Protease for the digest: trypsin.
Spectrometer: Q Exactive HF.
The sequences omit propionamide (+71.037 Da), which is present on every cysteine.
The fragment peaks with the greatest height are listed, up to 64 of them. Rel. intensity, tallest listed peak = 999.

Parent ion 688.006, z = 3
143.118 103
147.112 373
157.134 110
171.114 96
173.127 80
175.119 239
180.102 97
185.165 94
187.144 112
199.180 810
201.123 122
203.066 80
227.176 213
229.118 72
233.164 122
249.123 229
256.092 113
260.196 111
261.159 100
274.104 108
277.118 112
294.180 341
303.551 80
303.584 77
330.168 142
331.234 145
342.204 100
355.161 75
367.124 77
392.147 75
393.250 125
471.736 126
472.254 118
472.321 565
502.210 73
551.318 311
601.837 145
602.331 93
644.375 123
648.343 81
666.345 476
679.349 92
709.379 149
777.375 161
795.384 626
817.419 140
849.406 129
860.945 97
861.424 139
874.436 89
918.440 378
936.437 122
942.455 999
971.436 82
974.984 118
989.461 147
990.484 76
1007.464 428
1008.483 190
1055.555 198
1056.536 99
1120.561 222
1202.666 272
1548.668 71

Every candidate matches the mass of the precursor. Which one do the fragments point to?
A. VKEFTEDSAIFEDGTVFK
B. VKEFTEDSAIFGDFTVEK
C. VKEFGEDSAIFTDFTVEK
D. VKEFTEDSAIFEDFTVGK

Candidate A.

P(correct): 0.98
Peak identities: y1 147.112 | int. TV-CO 173.127 | int. TV 201.123 | int. DS 203.066 | int. IF-CO 233.164 | int. FT 249.123 | int. DSA-H2O 256.092 | int. IF 261.159 | int. DSA 274.104 | int. EF 277.118 | y2 294.180 | int. FED 392.147 | y3 393.250 | y8²⁺ 471.736 | y5 551.318 | y6-H2O 648.343 | y6 666.345 | y7-H2O 777.375 | y7 795.384 | b7 849.406 | b8 936.437 | y8 942.455 | b9-H2O 989.461 | b9 1007.464 | y9 1055.555 | b10 1120.561